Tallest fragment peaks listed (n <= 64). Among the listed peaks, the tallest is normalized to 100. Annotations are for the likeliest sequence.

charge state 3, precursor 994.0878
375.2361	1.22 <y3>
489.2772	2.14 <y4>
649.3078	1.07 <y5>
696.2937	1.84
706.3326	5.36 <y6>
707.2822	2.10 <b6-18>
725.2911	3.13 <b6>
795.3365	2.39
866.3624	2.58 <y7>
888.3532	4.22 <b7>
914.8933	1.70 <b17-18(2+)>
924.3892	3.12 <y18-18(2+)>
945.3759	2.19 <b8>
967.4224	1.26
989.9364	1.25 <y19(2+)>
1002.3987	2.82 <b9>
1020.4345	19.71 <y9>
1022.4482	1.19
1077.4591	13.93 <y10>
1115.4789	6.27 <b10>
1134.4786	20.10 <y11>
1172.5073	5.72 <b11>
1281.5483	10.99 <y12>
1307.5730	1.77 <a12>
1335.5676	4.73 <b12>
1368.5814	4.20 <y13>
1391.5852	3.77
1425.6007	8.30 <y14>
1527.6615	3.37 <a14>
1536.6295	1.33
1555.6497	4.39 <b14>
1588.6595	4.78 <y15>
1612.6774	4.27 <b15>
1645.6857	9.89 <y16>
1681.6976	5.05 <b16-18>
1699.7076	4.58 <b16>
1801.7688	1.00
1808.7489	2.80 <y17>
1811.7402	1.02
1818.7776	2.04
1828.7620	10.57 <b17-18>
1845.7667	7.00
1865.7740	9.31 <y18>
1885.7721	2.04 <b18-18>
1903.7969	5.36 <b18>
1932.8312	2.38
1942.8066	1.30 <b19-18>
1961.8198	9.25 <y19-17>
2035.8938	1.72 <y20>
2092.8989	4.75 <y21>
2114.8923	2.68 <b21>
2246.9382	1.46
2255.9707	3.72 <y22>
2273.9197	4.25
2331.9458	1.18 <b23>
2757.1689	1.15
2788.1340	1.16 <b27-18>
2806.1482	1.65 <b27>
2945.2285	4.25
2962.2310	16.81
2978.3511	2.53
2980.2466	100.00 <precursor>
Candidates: {"SHYSSYYGGLGYGYGSFGGPGC[+57.0215]GC[+57.0215]NSIR": "99%"}
Modified residues: carbamidomethylation on C22 and carbamidomethylation on C24
Calculated monoisotopic mass: 2979.2341 Da
Intensity explained: 85%
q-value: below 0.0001
Species: Mus musculus
Order not fixed by the main ion series: S1-Y6, P20-G21, S26-I27

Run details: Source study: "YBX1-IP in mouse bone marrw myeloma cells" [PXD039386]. The biological material was derived from Mus musculus. Cell lysis, YBX1 immunoprecipitation, SDS-PAGE, in-gel reduction (DTT), alkylation (iodoacetamide) and trypsin digestion, peptide extraction with acetonitrile/formic acid; LC-MS/MS on Q Exactive HF. The sample: material: bone marrow myeloma cells; treatment: immunoprecipitation with anti-YBX1 antibody; extract: YBX1 immunoprecipitate, in-gel trypsin digest. Proteins were digested with trypsin. Data were collected with CID fragmentation on Q Exactive HF.